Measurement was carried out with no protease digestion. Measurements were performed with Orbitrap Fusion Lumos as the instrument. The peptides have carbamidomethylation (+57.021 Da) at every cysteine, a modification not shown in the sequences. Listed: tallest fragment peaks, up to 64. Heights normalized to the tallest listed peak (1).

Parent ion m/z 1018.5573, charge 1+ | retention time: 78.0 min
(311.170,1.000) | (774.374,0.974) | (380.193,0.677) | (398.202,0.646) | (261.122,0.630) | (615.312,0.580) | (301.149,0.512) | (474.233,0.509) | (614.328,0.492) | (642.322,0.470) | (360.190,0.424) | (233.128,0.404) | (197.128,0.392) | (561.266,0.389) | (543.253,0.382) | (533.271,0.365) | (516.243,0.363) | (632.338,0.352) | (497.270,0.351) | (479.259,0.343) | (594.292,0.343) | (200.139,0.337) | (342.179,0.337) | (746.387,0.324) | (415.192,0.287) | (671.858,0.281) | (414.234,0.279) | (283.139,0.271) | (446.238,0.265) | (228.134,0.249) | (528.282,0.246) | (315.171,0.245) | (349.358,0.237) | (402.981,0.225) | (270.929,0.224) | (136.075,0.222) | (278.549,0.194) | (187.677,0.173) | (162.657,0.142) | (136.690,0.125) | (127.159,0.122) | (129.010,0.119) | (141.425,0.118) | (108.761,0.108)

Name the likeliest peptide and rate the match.
YPVNSVNIL
Chance of being right: 99%

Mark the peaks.
ion	m/z
imm(Y)	136.075
a2	233.128
b2	261.122
int VNS-H2O	283.139
int VNS	301.149
int PVN	311.170
b3	360.190
int PVNS	398.202
int SVNI	414.234
int NSVN	415.192
a4	446.238
b4	474.233
int PVNSV	497.270
a5	533.271
b5-H2O	543.253
b5	561.266
b6-H2O	642.322
b7	774.374

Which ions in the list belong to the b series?
b2, b3, b4, b5 and b7.

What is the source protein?
T-complex protein 1 subunit alpha (TCP1, P17987), residues 190 to 198.

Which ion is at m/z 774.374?
At m/z 774.374: b7, corresponding to the first 7 residues (YPVNSVN), charge 1+.